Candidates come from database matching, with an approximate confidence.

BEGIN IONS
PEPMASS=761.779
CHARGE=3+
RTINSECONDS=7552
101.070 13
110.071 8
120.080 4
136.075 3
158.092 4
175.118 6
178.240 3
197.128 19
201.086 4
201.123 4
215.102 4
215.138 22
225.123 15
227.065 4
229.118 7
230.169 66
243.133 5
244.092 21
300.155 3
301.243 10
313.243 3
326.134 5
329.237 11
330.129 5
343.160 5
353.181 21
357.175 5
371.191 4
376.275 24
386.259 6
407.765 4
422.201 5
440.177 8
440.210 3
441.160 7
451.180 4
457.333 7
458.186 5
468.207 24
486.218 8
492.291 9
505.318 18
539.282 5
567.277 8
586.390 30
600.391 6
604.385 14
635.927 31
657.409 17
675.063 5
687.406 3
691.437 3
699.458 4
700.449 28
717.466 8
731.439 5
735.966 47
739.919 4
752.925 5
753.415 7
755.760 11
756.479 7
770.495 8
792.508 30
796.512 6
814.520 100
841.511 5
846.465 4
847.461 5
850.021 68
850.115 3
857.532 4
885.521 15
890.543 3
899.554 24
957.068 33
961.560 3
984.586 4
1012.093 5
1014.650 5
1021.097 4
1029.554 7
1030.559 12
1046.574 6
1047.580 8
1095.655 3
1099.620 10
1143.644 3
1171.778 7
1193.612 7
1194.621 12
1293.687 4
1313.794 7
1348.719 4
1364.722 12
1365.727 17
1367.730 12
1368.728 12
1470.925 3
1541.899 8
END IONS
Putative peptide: ELQDVDLAEVK(tmt)PLVEK(tmt) [0.99]
Modifications: a TMT 6/10/11-plex tag on K11 and a TMT 6/10/11-plex tag on K16 | Chemical formula: C97[13C]8H177N21[15N]2O32 | Monoisotopic mass: 2282.3139 Da | Share of listed intensity explained: 67% | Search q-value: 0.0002 | Species: Felis catus | Measured neutral mass: 2282.315 Da | Residues whose order the peaks leave open: E1-L2
Fragment assignments: 101.070: Q immonium; 201.086: int AE; 201.123: int DL-28; 215.102: int DV; 215.138: a2; 225.123: b2-18; 229.118: int DL; 230.169: intact tag; 243.133: b2; 244.092: int QD; 300.155: int DLA; 330.129: int DVD; 343.160: int QDV; 353.181: b3-18; 357.175: int LQD; 371.191: b3; 376.275: y1; 407.765: y5^2; 457.333: int VK(tmt); 458.186: int QDVD; 468.207: b4-18; 486.218: b4; 505.318: y2; 567.277: b5-18; 586.390: y6^2; 604.385: y3; 635.927: y7^2; 657.409: int AEVK(tmt); 691.437: y8-18^2; 699.458: y4-18; 700.449: y8^2; 717.466: y4; 735.966: y9^2; 792.508: y10^2; 796.512: y5-18; 814.520: y5; 841.511: y11-17^2; 850.021: y11^2; 890.543: y12-18^2; 899.554: y12^2; 957.068: y13^2; 1012.093: y14-18^2; 1021.097: y14^2; 1171.778: y6; 1470.925: y9

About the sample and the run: Sampled organism(s): Felis catus. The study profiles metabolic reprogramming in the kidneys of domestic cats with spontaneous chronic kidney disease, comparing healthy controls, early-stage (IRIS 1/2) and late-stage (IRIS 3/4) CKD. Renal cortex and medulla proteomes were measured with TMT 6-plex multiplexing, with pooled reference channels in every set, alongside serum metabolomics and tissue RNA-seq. Experimental condition: material: kidney cortex. The peptides result from digestion with trypsin. MS instrument: Orbitrap Fusion Lumos.